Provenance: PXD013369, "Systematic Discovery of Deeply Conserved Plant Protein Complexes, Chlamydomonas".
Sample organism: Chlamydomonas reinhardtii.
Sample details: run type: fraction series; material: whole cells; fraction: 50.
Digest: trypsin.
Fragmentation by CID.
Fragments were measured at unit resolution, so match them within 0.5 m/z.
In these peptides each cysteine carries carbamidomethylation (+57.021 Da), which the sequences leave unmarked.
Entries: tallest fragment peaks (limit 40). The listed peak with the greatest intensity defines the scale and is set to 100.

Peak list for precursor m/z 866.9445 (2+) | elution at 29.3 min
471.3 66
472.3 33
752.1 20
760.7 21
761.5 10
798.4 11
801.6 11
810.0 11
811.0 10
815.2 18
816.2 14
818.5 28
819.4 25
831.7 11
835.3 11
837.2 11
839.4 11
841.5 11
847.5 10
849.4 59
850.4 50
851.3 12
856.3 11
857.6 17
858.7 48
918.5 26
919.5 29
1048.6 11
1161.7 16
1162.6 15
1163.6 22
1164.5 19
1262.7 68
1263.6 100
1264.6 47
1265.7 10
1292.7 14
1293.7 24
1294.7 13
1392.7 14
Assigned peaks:
* 471.3 = y4
* 918.5 = y9
* 1161.7 = y11 +NE
* 1292.7 = y12 +M
* 760.7 = y14++ +QV
* 810.0 = y15++ +V
* 1163.6 = b11
* 1262.7 = b12 +V
* 798.4 = b7-NH3
* 1164.5 = b11 13C
Ranking:
- NVQVMNEGPGHVPLNK (probable, 90%)
PTMs: none | Molecular formula: C74H121N23O23S | Precursor error: +1.0 ppm | Matched intensity: 28% | Backbone bonds with an ion: 7 of 15 | Taxon: Chlamydomonas reinhardtii | Measured neutral mass: 1731.874 Da | Order taken from the database: Q3-V4, N6-E7, G8-H11, P13-K16